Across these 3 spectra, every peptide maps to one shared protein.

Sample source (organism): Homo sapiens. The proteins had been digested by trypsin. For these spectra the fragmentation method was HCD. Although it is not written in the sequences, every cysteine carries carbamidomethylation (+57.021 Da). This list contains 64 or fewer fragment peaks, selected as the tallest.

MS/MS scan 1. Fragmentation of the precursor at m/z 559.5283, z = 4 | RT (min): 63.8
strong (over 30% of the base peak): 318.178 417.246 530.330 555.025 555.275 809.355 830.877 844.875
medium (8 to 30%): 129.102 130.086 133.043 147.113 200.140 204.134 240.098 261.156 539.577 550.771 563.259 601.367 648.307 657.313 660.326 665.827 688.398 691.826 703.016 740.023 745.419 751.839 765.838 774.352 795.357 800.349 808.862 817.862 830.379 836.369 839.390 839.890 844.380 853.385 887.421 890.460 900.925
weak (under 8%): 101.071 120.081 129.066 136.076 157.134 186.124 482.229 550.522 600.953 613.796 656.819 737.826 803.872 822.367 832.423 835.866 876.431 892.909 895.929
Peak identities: y1 = 147.11; y2 = 204.13; y3 = 261.16; y4 = 318.18; y5 = 417.25; y6 = 530.33; y7 = 601.37; y8 = 688.40; y9 = 745.42; y20^3 = 660.33; y21^3 = 703.02; b12^2 = 665.83; b14^2 = 774.35; b15^2 = 817.86; b16^2 = 853.39; y1-18 = 129.10; y1-17 = 130.09; y2-18 = 186.12; b2-17 = 240.10; b11-17^2 = 613.80; b12-18^2 = 656.82; b12-17^2 = 657.31; b14-17^2 = 765.84; b15-18^2 = 808.86; b15-17^2 = 809.36; b16-18^2 = 844.38; b16-17^2 = 844.88; b17-18^2 = 900.93; a1 = 101.07; precursor-18^4 = 555.03; precursor-17^4 = 555.28; imm F = 120.08; imm C(cam) = 133.04
Shortlist:
1. QQCVRGGPRGFSCGSAIVGGGK (99%)

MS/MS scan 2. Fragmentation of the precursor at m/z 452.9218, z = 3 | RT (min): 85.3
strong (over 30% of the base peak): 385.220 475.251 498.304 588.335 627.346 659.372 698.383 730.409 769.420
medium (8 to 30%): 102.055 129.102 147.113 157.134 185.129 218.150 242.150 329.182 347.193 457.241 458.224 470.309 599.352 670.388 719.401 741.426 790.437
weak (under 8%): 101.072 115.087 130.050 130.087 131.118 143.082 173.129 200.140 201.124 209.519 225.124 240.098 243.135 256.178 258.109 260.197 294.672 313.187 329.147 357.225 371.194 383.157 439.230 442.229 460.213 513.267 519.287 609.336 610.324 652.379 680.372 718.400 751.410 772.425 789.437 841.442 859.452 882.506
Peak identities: y1 = 147.11; y2 = 218.15; y3 = 347.19; y4 = 475.25; y5 = 588.34; y5^2 = 294.67; y6 = 659.37; y7 = 730.41; y8 = 859.45; b2 = 256.18; b3 = 385.22; b4 = 498.30; b5 = 627.35; b6 = 698.38; b7 = 769.42; b8 = 882.51; y1-18 = 129.10; y1-17 = 130.09; y2-18 = 200.14; y2-17 = 201.12; y3-18 = 329.18; y4-18 = 457.24; y4-17 = 458.22; y8-18 = 841.44; b5-18 = 609.34; b5-17 = 610.32; b6-18 = 680.37; b7-18 = 751.41; a3 = 357.23; a4 = 470.31; a5 = 599.35; a6 = 670.39; a7 = 741.43; internal AA-28 = 115.09; internal AA = 143.08; internal AL-28 = 157.13; internal AL = 185.13; internal EL-18 = 225.12; internal LQ = 242.15; internal EL = 243.14; internal QQ[Deamidated] = 258.11; internal ALQ = 313.19; internal QQ[Deamidated]A = 329.15; internal LQQ[Deamidated] = 371.19; internal ALQQ[Deamidated] = 442.23; imm Q = 101.07; imm E = 102.06
Shortlist:
1. RVELEAALQQ[Deamidated]AK (98%)

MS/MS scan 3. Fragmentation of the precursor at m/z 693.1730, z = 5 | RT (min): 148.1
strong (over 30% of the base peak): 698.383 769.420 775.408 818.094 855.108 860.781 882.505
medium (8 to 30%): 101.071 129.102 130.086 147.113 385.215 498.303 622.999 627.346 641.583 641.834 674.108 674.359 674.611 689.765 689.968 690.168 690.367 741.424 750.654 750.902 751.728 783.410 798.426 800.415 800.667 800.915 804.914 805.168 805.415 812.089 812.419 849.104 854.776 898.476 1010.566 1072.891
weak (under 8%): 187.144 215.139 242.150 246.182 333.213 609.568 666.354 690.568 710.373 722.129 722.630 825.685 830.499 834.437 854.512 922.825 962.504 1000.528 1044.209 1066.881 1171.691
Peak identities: y1 = 147.11; y2 = 246.18; y3 = 333.21; y7 = 834.44; y15^3 = 623.00; y18^3 = 751.73; y19^3 = 775.41; y20^3 = 818.09; y21^3 = 860.78; y22^3 = 898.48; b3 = 385.22; b4 = 498.30; b5 = 627.35; b6 = 698.38; b7 = 769.42; b8 = 882.51; b9 = 1010.57; b14^2 = 798.43; b24^3 = 962.50; b27^3 = 1072.89; y1-18 = 129.10; y1-17 = 130.09; a7 = 741.42; a8 = 854.51; precursor-17^5 = 689.77; internal LQ = 242.15; imm Q = 101.07; precursor-17^5 isotope = 689.97; precursor-17^5 2nd isotope = 690.17; precursor-17^5 3rd isotope = 690.37
Shortlist:
1. RVELEAALQQAKEELARMLREYQELMSVK (99%)

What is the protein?
Keratin, type II cytoskeletal 4 (KRT4, P19013).

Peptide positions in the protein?
QQCVRGGPRGFSCGSAIVGGGK (5-26), RVELEAALQQAK (401-412), RVELEAALQQAKEELARMLREYQELMSVK (401-429).

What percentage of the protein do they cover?
covered=51; length=520 residues; coverage=10%